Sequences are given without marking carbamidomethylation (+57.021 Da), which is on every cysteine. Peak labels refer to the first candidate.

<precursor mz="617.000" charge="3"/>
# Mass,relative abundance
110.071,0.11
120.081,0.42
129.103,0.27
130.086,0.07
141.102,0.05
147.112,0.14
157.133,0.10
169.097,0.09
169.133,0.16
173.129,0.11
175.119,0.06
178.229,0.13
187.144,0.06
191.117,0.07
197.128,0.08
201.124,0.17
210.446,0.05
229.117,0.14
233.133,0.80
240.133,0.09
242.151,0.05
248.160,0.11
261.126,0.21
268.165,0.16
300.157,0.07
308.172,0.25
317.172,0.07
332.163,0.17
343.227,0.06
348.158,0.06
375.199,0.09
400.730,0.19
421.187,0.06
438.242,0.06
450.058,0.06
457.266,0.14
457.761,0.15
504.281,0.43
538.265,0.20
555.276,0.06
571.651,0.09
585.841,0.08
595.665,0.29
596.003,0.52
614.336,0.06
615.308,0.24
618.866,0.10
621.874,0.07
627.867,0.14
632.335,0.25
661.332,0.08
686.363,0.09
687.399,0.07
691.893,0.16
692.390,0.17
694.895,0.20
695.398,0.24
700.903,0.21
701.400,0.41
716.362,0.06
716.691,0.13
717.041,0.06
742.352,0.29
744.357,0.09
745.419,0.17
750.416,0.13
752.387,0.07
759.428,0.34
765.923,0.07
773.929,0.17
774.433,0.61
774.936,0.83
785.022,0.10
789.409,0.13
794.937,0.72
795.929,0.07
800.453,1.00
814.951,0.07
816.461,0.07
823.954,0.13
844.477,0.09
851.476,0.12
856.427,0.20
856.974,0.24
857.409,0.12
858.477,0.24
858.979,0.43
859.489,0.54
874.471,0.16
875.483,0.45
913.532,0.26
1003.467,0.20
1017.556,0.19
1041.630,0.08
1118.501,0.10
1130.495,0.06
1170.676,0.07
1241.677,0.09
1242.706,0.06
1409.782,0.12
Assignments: {"147.112": "y1 +K", "800.453": "y7", "400.730": "y7++", "913.532": "y8 +L", "457.266": "y8++", "1041.630": "y9 +K", "1170.676": "y10 +E", "585.841": "y10++", "694.895": "y12++ +FA", "794.937": "y14++ +AE", "851.476": "y15++ +I", "261.126": "b2 +M(+15.99)I", "332.163": "b3 +A", "129.103": "y1-H2O", "130.086": "y1-NH3", "686.363": "y6-NH3", "750.416": "y13-H2O++", "197.128": "b2-CH4SO", "268.165": "b3-CH4SO", "744.357": "b7-CH4SO", "233.133": "a2", "595.665": "precursor-CH4SO+++", "348.158": "internal-AEF", "555.276": "internal-PNTEL", "120.081": "imm(F)", "596.003": "precursor-CH4SO+++ isotope", "695.398": "y12++ isotope"}
Proposed peptide: M(+15.99)IAEFAEKLPNTELVK - high
Calculated monoisotopic mass: 1847.9703 Da | Share of listed intensity explained: 36% | Bonds covered: 9 of 15 | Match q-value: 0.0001 | Measured neutral mass: 1847.978 Da | Stretches of unproven order: F5-A6, P10-V15
Probable co-eluting peptide: IGHPKPALLHSTFFPALQGAQTK (4+, m/z 615.60): y2 248.160, b3 308.172, y5 504.281, y6 632.335, y7 745.419, y8 816.461

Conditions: Digestion: trypsin. Instrument: Orbitrap Fusion Lumos, HCD.